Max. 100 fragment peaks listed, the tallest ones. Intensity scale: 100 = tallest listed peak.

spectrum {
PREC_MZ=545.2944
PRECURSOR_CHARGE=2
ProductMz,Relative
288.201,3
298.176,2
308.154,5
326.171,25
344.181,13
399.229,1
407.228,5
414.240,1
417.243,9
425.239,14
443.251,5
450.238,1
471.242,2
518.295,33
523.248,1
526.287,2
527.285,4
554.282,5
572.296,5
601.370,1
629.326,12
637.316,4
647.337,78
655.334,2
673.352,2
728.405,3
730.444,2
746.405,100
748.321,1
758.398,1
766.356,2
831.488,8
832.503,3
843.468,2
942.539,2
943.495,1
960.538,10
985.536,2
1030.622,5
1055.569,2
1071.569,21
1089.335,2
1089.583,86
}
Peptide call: EK[+86.0368]VETELR
Est. probability: 0.90
Runners-up: none
Modifications: hydroxyisobutyrylation on K2
Chemical formula: C46H80N12O18
Theoretical neutral mass: 1088.5714 Da
Bonds covered: 6 of 7
Protein: 14-3-3 protein sigma (Sfn, O70456)
Position in protein: 86-93
Observed mass: 1088.574 Da
Explained peaks: 746.405 -> y6; 1089.583 -> parent; 647.337 -> y5; 518.295 -> y4; 326.171 -> b2-H2O; 425.239 -> b3-H2O; 344.181 -> b2; 629.326 -> y5-H2O; 960.538 -> y7; 417.243 -> y3; 443.251 -> b3; 554.282 -> b4-H2O; 572.296 -> b4; 728.405 -> y6-H2O; 288.201 -> y2; 655.334 -> b5-H2O; 942.539 -> y7-H2O

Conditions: The material is from Mus musculus. The sample: material: kidney. Peptides were generated by digestion with trypsin. Measured on timsTOF Pro. Multiply charged fragments may be listed at their singly charged m/z, since the data were charge-deconvoluted.